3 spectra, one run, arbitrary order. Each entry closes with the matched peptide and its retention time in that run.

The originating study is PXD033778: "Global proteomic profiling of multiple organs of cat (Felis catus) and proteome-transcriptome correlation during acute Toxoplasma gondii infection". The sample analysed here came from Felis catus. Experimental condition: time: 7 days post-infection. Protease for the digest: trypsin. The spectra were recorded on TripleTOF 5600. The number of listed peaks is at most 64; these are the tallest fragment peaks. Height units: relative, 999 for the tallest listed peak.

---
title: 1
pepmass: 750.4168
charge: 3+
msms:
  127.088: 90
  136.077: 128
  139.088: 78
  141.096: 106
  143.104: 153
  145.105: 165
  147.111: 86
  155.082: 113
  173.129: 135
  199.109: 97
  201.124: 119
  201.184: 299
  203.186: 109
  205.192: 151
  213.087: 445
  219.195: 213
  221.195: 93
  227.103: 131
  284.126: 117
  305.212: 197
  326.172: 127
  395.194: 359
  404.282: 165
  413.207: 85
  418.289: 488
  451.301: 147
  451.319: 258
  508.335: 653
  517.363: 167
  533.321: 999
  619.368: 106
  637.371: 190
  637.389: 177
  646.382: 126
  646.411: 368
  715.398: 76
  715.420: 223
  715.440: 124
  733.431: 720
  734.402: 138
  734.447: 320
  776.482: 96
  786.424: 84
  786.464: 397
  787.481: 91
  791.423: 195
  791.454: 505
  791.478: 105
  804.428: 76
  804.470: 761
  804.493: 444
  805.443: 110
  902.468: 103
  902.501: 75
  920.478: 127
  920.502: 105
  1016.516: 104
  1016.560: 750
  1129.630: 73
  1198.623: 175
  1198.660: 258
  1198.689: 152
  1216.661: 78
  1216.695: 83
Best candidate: (itraq8)-IDISAPDLSLEGPEGK(itraq8)
Match confidence: very strong
Matched peaks:
533.321	b2
804.470	b5
1016.560	b7
733.431	b4
508.335	y2
791.454	y5
418.289	b1
213.087	internal-PD
786.464	b5-H2O
646.411	b3
734.447	y4
1198.660	b9-H2O
451.319	y1
715.420	b4-H2O
305.212	cleaved tag
637.389	y3
173.129	internal-IS-CO
227.103	internal-PE
326.172	internal-PDL
201.124	internal-IS
155.082	internal-GP
619.368	y3-H2O
920.502	y6
776.482	a5
1216.661	b9
902.501	y6-H2O
1129.630	b8
Recorded at 39.5 min

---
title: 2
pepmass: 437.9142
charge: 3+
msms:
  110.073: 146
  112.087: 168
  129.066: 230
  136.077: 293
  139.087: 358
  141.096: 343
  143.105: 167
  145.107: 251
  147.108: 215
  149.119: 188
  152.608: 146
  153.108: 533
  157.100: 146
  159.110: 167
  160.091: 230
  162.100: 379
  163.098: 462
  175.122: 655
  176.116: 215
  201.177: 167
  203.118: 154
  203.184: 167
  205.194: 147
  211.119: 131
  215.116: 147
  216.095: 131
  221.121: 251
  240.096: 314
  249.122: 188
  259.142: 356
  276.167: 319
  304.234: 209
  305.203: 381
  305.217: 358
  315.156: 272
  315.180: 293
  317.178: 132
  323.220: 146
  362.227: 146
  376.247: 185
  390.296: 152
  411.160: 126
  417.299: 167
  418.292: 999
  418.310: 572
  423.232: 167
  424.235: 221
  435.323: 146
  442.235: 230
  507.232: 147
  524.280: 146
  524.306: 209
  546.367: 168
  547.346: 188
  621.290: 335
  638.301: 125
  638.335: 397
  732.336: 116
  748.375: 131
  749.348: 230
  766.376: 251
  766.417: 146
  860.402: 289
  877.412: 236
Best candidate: (itraq8)-IQQNTFTR
Match confidence: very strong
Matched peaks:
418.292	b1
175.122	y1
638.335	y5
259.142	y2-NH3
621.290	y5-NH3
276.167	y2
766.376	y6
877.412	y7-NH3
749.348	y6-NH3
112.087	immonium R-NH3
423.232	y3
203.118	y3-H2O 2+
390.296	a1
524.280	y4
748.375	y6-H2O
Recorded at 20.7 min

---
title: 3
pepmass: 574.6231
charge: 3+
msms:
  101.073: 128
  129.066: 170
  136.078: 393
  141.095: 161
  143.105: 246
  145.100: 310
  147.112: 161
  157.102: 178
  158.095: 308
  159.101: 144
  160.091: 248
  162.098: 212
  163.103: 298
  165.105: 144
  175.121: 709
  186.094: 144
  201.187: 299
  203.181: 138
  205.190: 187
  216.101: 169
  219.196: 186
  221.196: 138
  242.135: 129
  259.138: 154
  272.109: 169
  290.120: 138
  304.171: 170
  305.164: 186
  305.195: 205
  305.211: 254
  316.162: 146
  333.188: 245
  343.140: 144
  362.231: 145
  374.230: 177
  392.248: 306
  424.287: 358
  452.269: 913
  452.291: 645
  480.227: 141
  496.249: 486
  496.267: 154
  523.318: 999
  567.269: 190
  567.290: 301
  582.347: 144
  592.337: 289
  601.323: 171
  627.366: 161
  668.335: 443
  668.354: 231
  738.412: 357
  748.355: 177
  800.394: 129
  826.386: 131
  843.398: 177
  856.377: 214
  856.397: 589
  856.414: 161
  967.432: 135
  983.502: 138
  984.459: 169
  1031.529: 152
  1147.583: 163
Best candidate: (itraq8)-FASQQGMTAYGTR
Match confidence: very strong
Matched peaks:
523.318	b2
175.121	y1
856.397	y8
496.249	y4
668.335	y6
136.078	immonium Y
424.287	a1
738.412	b4
158.095	y1-NH3
567.290	y5
592.337	b3-H2O
305.211	cleaved tag
333.188	y3
984.459	y9
259.138	y2-NH3
316.162	y3-NH3
582.347	a3
967.432	y9-NH3
Recorded at 25.1 min